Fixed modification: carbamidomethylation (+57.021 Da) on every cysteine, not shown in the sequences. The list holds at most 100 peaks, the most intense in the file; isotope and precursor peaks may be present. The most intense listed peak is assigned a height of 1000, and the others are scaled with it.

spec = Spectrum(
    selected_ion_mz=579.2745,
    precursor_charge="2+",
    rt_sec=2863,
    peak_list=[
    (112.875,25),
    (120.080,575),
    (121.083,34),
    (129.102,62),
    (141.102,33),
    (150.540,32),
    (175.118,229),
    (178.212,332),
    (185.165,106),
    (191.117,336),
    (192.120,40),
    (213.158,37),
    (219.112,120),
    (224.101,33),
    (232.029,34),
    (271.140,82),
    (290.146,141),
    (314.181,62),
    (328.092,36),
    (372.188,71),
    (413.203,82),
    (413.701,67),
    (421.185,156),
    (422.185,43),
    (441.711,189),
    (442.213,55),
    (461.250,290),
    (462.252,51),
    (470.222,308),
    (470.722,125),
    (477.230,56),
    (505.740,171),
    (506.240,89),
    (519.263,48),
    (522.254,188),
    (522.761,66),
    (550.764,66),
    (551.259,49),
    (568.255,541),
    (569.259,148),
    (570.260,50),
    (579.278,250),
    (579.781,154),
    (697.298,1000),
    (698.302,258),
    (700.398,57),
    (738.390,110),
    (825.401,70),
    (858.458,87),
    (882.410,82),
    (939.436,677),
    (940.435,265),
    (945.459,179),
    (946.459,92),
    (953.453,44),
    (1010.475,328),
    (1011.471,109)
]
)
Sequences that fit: {"FAK(gg)EFMDR": "99%"}
Molecular formula: C51H76N14O15S; Calculated monoisotopic mass: 1156.5335 Da; Bonds covered: 7 of 7; Protein match: Trifunctional purine biosynthetic protein adenosine-3 (GART, P22102); Taxon: Homo sapiens; Measured neutral mass: 1156.534 Da; Residues the ladder does not order: none
Assignments: 697.298 = y5 | 939.436 = y6 | 120.080 = F immonium | 568.255 = y4 | 191.117 = a2 | 1010.475 = y7 | 470.222 = y6^2 | 461.250 = b3 | 940.435 = y6 isotope | 698.302 = y5 isotope | 579.278 = precursor^2 | 175.118 = y1 | 505.740 = y7^2 | 421.185 = y3 | 579.781 = precursor^2 isotope | 569.259 = y4 isotope | 290.146 = y2 | 470.722 = y6^2 isotope | 219.112 = b2 | 1011.471 = y7 isotope | 506.240 = y7^2 isotope | 372.188 = internal K(gg)E | 314.181 = internal AK(gg) | 462.252 = b3 isotope | 570.260 = y4 2nd isotope | 422.185 = y3 isotope | 192.120 = a2 isotope | 121.083 = F immonium isotope

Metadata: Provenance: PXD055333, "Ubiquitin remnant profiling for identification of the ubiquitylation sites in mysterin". The specimen is from Homo sapiens. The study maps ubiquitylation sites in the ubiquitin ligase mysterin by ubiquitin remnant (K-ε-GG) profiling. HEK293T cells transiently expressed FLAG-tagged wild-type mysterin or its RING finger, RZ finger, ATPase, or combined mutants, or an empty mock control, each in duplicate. Sample details: strain: HEK293T; material: cells; genotype: mysterin RING finger mutant (H4014N) overexpression; extract: K-ε-GG ubiquitin remnant peptide enrichment. Digestion enzyme: trypsin. Spectra from Orbitrap Fusion Lumos, fragmentation method HCD.